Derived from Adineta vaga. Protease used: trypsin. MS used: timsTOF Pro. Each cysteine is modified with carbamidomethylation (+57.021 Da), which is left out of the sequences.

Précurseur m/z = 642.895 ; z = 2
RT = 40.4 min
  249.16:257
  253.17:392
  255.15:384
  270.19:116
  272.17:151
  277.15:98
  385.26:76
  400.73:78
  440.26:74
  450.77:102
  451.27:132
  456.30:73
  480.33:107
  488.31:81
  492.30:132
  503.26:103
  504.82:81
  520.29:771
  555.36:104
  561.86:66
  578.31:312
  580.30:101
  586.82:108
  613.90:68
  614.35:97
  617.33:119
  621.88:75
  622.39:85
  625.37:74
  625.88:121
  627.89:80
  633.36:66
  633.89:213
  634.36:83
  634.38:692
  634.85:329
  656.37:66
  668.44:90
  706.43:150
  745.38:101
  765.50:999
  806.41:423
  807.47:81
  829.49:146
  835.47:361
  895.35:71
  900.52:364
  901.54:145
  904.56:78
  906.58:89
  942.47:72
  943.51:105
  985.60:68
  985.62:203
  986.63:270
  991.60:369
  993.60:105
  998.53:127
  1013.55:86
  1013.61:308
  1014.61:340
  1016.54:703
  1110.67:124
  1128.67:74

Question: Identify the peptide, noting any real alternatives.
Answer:
1. YISRPLVALPR (99%)

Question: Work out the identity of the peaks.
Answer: a(2) 249.16 | y(2)-NH3 255.15 | y(2) 272.17 | b(2) 277.15 | y(3) 385.26 | b(8) 2+ 450.77 | y(4) 456.30 | a(4) 492.30 | b(4)-NH3 503.26 | y(9) 2+ 504.82 | b(4) 520.29 | y(5) 555.36 | b(5) 617.33 | precursor-H2O 2+ 633.89 | precursor-NH3 2+ 634.38 | y(6) 668.44 | y(7) 765.50 | b(7) 829.49 | b(8) 900.52 | y(8)-NH3 904.56 | a(9) 985.62 | y(9)-NH3 991.60 | b(9) 1013.61 | b(9) isotope 1014.61 | b(10) 1110.67
Probably mixed in: IRPLPEEYLR [z=2] - b(2) 270.19 | y(3) 451.27 | b(4) 480.33 | y(4) 580.30 | b(6) 706.43 | y(6) 806.41 | b(7) 835.47 | b(8) 998.53 | y(8) 1016.54